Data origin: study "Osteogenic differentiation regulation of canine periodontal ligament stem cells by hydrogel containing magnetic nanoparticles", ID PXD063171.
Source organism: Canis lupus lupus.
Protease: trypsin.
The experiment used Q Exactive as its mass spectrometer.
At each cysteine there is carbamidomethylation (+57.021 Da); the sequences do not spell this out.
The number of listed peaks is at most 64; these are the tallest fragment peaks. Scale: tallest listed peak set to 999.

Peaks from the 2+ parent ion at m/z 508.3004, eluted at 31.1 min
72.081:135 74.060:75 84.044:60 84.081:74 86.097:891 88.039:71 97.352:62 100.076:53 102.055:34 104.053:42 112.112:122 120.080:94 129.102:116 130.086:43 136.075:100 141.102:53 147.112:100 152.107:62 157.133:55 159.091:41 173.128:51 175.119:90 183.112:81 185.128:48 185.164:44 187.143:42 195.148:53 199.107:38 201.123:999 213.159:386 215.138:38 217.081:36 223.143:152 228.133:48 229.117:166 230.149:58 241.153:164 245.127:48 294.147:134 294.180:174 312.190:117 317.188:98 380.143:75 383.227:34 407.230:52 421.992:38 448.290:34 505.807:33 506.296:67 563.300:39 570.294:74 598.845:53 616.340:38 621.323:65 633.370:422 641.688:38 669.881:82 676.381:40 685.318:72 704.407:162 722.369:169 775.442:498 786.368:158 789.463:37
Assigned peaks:
86.10 → imm L/I
775.44 → y7
633.37 → y5
213.16 → a2
294.18 → b3-H2O
241.15 → b2
704.41 → y6
223.14 → b2-H2O
112.11 → a1
312.19 → b3
317.19 → y5++
120.08 → imm F
175.12 → y1
74.06 → imm T
245.13 → int. PF
187.14 → int. IT-CO
616.34 → y5-NH3
215.14 → int. IT
383.23 → b4
Matches:
  (+26)-LTAAPFITR [more likely than not]
Observed mass: 1014.586 Da